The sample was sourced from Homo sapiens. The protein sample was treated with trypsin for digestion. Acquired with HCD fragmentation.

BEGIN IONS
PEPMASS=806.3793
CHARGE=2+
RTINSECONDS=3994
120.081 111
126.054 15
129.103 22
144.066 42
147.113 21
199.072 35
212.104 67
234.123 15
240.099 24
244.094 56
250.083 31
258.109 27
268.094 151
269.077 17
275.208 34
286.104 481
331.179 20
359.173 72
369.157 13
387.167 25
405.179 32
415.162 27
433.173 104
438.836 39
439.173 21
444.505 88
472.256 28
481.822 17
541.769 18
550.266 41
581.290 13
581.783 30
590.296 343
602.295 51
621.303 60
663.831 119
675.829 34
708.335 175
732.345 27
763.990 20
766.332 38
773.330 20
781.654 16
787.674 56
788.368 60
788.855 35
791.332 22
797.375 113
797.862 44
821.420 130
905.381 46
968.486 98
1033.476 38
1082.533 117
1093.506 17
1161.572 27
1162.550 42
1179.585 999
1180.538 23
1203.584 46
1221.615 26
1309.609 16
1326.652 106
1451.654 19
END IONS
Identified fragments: 147.113 -> y1 +K | 275.208 -> y2 +K | 550.266 -> y4 +C(+57.02)D | 621.303 -> y5 +A | 708.335 -> y6 +S | 821.420 -> y7 +L | 968.486 -> y8 +F | 1082.533 -> y9 +N | 541.769 -> y9^2 | 1179.585 -> y10 +P | 590.296 -> y10^2 | 1326.652 -> y11 +F | 663.831 -> y11^2 | 286.104 -> b2 +(+42.01)-EN | 433.173 -> b3 +F | 791.332 -> b6 +PNF | 129.103 -> y1-H2O | 1161.572 -> y10-H2O | 1162.550 -> y10-NH3 | 581.290 -> y10-H2O^2 | 581.783 -> y10-NH3^2 | 268.094 -> b2-H2O | 269.077 -> b2-NH3 | 415.162 -> b3-H2O | 773.330 -> b6-H2O | 144.066 -> a1 | 258.109 -> a2 | 405.179 -> a3 | 797.375 -> prec-H2O^2 | 797.862 -> prec-NH3^2 | 212.104 -> int PN | 359.173 -> int NFP | 472.256 -> int PNFL | 120.081 -> imm. F
Possible sequences:
1. (+42.01)-ENFPNFLSAC(+57.02)DKK, secure
Monoisotopic mass: 1610.7399 Da
Matched intensity: 80%
Backbone bonds with an ion: 10 of 12
Neutral mass: 1610.744 Da
Order not shown by the fragments: E1-N2, C10-D11